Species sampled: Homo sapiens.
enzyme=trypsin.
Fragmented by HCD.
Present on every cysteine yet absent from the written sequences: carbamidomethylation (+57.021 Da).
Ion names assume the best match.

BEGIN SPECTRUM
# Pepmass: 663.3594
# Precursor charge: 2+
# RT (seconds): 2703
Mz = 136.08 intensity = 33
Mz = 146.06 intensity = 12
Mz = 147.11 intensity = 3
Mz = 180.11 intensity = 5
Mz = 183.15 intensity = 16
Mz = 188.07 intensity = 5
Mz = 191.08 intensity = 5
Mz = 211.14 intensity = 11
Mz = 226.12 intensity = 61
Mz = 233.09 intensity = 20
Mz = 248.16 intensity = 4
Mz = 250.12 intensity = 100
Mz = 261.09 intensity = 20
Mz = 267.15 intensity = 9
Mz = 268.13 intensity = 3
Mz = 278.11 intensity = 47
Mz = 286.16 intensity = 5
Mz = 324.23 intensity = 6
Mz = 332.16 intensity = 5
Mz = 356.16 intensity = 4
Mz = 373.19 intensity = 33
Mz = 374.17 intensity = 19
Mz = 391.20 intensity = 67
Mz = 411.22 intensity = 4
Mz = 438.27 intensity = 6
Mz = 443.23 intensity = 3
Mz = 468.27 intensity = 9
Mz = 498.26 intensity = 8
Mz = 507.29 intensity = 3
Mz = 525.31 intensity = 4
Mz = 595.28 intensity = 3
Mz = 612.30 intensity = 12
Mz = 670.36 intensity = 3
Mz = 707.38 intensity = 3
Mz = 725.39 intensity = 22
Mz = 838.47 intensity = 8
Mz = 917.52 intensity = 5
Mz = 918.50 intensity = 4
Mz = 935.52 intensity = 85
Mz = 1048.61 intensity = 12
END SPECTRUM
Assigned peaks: 147.11 y1 +K | 248.16 y2 +T | 411.22 y3 +Y | 498.26 y4 +S | 612.30 y5 +N | 725.39 y6 +L | 838.47 y7 +I | 935.52 y8 +P | 468.27 y8 2+ | 1048.61 y9 +L | 278.11 b2 +NY | 391.20 b3 +L | 595.28 y5-NH3 | 707.38 y6-H2O | 917.52 y8-H2O | 918.50 y8-NH3 | 261.09 b2-NH3 | 373.19 b3-H2O | 374.17 b3-NH3 | 250.12 a2 | 183.15 internal LP-CO | 211.14 internal LP | 324.23 internal LPI | 438.27 internal PILN | 525.31 internal PILNS | 136.08 imm. Y
Call: NYLPILNSYTK [99%]
Modifications: none | Formula: C62H96N14O18 | Calculated mass: 1324.7027 Da | Precursor mass error: +1.2 ppm | Backbone bonds with an ion: 9 of 10 | Protein's organism: Homo sapiens | Neutral mass: 1324.704 Da | Stretches of unproven order: N1-Y2